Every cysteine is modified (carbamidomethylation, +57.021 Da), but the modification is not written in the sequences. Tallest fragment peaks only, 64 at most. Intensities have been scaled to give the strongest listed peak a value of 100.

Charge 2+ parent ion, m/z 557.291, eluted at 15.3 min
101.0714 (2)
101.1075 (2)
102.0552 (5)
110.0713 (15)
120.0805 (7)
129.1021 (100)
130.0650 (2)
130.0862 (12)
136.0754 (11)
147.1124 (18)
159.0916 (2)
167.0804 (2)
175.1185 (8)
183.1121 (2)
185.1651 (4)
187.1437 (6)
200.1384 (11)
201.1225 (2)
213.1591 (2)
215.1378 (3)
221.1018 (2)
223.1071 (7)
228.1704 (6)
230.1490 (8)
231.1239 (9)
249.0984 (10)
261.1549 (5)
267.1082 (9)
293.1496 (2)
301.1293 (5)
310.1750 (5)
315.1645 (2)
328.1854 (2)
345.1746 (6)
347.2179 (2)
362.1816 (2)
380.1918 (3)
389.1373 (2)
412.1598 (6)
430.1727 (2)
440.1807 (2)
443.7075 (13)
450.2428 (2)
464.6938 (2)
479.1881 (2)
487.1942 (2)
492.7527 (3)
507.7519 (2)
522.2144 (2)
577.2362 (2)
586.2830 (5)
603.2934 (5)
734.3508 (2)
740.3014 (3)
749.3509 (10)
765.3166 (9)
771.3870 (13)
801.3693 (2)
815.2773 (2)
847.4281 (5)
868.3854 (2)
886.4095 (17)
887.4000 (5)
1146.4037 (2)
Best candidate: VKHYEFYK [confident, 99%]
Modifications: none
Calculated mass: 1112.5655 Da
Organism: Homo sapiens
Measured neutral mass: 1112.567 Da
Order not fixed by the main ion series: E5-F6
Annotated peaks: 147.1124 y(1)+; 310.1750 y(2)+; 586.2830 y(4)+; 749.3509 y(5)+; 886.4095 y(6)+; 443.7075 y(6)++; 507.7519 y(7)++; 228.1704 b(2)+; 129.1021 y(1)-H2O+; 130.0862 y(1)-NH3+; 293.1496 y(2)-NH3+; 868.3854 y(6)-H2O+; 347.2179 b(3)-H2O+; 412.1598 internal-HYE-H2O; 430.1727 internal-HYE; 440.1807 internal-YEF; 577.2362 internal-HYEF; 101.1075 Imm-K; 102.0552 Imm-E; 110.0713 Imm-H; 120.0805 Imm-F; 136.0754 Imm-Y

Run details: This sample is of Homo sapiens origin. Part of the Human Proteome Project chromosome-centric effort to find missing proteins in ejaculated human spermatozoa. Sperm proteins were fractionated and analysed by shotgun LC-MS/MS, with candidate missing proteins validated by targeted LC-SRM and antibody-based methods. Sample details: material: ejaculated spermatozoa. Digestion: trypsin. Fragmentation technique: HCD.